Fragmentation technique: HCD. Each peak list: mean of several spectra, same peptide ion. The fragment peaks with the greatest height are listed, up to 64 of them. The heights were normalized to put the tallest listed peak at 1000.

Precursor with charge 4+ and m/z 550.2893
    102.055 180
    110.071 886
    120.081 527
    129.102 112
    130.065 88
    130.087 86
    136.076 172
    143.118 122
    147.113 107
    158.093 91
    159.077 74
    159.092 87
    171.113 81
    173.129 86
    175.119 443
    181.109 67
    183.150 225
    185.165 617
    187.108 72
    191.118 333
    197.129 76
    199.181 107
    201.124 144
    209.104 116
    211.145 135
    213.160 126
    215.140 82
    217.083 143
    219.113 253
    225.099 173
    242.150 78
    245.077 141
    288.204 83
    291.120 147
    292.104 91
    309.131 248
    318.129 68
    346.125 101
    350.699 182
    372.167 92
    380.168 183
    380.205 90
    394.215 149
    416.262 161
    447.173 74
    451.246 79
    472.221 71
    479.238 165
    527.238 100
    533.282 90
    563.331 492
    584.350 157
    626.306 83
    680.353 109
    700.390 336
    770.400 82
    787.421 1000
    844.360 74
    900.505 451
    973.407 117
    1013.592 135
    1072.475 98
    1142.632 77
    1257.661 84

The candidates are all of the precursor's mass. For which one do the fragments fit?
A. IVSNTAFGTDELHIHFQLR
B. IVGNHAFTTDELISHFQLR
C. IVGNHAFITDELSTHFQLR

Candidate B. The counts of b and y ions that match are 7 for A, 13 for B and 7 for C.

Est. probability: 99%
Assigned peaks: y6 787.421; imm(H) 110.071; a2 185.165; imm(F) 120.081; y4 563.331; y7 900.505; y1 175.119; y5 700.390; internal AF-CO 191.118; internal AF 219.113; internal GNH 309.131; internal GNHA 380.168; y5 2+ 350.699; imm(E) 102.055; internal SH 225.099; y3 416.262; y6 2+ 394.215; internal IS 201.124; internal TD 217.083; internal DE 245.077; y8 1013.592; b2 213.160; internal HA 209.104; internal TDE 346.125; internal SHF 372.167; y1-NH3 158.093; internal IS-CO 173.129; y10 1257.661; y2 288.204; y6-NH3 770.400; internal QL 242.150; y9 1142.632; internal TTDE 447.173; internal TTD 318.129; internal HA-CO 181.109